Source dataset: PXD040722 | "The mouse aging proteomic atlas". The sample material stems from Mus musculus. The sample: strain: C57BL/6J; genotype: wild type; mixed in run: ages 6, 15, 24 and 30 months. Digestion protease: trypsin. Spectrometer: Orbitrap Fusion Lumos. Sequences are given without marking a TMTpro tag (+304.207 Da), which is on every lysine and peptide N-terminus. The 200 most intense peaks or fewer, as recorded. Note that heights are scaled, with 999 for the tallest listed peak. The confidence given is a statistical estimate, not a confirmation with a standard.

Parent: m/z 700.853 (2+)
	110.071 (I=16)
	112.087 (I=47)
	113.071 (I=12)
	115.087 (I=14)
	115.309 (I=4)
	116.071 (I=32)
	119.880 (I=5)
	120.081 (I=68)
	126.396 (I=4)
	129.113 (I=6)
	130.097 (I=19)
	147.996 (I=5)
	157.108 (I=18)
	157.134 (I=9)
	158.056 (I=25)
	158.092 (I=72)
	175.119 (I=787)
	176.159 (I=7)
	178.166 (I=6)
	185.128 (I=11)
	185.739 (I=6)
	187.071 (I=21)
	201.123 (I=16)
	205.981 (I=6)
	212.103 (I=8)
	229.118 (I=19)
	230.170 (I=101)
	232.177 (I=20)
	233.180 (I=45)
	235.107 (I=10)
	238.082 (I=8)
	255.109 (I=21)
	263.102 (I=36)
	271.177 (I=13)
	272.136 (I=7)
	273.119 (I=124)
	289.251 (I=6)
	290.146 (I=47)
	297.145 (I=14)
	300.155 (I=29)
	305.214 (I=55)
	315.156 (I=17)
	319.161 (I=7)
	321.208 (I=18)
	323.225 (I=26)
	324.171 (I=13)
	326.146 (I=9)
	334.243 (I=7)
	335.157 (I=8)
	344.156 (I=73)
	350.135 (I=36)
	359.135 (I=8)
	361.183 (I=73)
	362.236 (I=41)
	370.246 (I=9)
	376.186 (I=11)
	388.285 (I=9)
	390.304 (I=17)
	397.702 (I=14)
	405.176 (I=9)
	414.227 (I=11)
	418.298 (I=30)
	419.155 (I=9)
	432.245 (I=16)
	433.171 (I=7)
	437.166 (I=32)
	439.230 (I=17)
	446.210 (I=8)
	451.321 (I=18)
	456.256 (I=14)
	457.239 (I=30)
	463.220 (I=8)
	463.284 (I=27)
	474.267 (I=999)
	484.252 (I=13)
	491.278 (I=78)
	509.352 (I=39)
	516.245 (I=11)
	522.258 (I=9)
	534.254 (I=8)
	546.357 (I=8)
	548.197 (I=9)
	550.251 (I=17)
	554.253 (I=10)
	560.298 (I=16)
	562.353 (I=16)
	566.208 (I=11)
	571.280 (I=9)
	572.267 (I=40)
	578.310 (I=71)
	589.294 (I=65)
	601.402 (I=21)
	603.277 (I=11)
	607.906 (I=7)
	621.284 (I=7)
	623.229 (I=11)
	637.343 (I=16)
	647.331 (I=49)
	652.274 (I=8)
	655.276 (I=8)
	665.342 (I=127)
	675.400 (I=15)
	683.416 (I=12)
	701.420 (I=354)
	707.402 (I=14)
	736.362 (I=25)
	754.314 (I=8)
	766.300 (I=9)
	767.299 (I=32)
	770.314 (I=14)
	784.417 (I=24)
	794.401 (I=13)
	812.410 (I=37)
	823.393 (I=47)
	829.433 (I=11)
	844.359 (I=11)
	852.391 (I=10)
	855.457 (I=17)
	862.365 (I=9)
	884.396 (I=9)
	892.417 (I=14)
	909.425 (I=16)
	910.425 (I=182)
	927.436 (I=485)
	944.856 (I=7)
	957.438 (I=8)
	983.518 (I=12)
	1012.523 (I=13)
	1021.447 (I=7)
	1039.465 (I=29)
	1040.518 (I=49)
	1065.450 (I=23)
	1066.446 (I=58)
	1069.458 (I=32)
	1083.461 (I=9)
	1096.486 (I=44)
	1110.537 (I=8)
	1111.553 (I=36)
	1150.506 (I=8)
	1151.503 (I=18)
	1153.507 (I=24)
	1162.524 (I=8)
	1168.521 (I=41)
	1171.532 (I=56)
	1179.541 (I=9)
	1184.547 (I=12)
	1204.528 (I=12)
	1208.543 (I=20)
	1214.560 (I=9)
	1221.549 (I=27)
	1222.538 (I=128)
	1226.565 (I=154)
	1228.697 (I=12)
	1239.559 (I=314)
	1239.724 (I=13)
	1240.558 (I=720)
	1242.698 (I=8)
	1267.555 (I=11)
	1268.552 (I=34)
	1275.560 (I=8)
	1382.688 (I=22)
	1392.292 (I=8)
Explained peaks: 175.119 y1 +R, 290.146 y2 +D, 361.183 y3 +A, 474.267 y4 +L, 589.294 y5 +D, 736.362 y6 +F, 823.393 y7 +S, 910.425 y8 +S, 1039.465 y9 +E, 362.236 b1 +G, 491.278 b2 +E, 578.310 b3 +S, 665.342 b4 +S, 812.410 b5 +F, 927.436 b6 +D, 1040.518 b7 +L, 1111.553 b8 +A, 157.108 y1-H2O, 158.092 y1-NH3, 272.136 y2-H2O, 273.119 y2-NH3, 344.156 y3-NH3, 456.256 y4-H2O, 457.239 y4-NH3, 571.280 y5-H2O, 572.267 y5-NH3, 892.417 y8-H2O, 560.298 b3-H2O, 647.331 b4-H2O, 794.401 b5-H2O, 909.425 b6-H2O, 334.243 a1, 463.284 a2, 637.343 a4, 784.417 a5, 1012.523 a7, 157.134 internal LA-CO, 185.128 internal LA, 187.071 internal AD, 201.123 internal DL-CO, 229.118 internal DL, 235.107 internal SF, 263.102 internal FD, 300.155 internal DLA, 350.135 internal SFD, 376.186 internal FDL, 437.166 internal SSFD, 463.220 internal SFDL, 112.087 imm. R-NH3, 120.081 imm. F, 129.113 imm. R, 305.214 tag ion
First choice: GESSFDLADR
Confidence: 0.99
Modifications: only the fixed ones
Molecular formula: C53[13C]7H94N14[15N]2O22
Theoretical neutral mass: 1399.6904 Da
Explained intensity: 56%
Protein: Extracellular superoxide dismutase [Cu-Zn] (Sod3, O09164)
Protein positions: 23-32
Taxon: Mus musculus
Observed mass: 1399.691 Da
Peptide ends: one end was not made by the enzyme